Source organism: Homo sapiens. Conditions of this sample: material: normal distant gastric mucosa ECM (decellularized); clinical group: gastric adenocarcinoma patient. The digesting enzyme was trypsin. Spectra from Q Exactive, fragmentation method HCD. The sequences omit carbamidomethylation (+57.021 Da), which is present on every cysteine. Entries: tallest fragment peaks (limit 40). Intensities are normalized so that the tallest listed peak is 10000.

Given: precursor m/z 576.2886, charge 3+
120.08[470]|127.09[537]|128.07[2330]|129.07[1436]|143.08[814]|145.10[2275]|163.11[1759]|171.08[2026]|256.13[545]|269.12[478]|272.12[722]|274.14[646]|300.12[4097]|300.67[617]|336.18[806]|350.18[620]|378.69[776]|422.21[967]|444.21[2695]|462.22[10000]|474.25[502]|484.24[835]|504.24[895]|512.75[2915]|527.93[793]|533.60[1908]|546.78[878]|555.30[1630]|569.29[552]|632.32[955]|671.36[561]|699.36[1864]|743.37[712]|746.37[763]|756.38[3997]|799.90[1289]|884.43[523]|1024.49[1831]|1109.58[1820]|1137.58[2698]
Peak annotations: no assignments
ID: unidentified
Observed mass: 1725.844 Da